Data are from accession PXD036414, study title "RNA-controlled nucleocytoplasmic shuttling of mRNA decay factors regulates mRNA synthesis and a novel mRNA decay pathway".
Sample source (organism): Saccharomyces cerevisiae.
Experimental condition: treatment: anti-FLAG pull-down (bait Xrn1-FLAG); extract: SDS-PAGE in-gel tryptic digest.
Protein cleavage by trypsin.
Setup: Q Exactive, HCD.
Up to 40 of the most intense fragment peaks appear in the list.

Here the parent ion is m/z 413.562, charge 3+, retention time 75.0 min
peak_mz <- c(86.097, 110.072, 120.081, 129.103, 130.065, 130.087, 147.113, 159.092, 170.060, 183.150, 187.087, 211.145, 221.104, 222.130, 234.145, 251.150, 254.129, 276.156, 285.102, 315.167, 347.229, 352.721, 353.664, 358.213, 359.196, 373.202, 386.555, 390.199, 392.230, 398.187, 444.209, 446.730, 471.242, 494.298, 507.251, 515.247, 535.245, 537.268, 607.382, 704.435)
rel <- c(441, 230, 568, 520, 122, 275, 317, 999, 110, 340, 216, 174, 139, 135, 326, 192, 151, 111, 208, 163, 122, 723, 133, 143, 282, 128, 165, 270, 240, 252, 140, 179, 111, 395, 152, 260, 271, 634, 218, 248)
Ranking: {"M(+15.99)HLHPLFLSK": "99%"}
Modifications: oxidation on M1; Formula: C58H91N15O13S; Monoisotopic mass: 1237.6641 Da; Bonds covered: 8 of 9; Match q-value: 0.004; Source protein: 5'-3' exoribonuclease 1 (XRN1, P22147); Organism: Saccharomyces cerevisiae
Peak identities: 86.097 = immonium L/I; 110.072 = immonium H; 120.081 = immonium F; 129.103 = y1-H2O+; 130.087 = y1-NH3+; 147.113 = y1+; 183.150 = int. PL-CO; 211.145 = int. PL; 221.104 = b2-CH4SO+; 234.145 = y2+; 251.150 = int. HL; 285.102 = b2+; 347.229 = y3+; 352.721 = y6++; 358.213 = int. PLF; 392.230 = p-CH4SO+++; 398.187 = b3+; 446.730 = b7++; 494.298 = y4+; 507.251 = a4+; 535.245 = b4+; 607.382 = y5+; 704.435 = y6+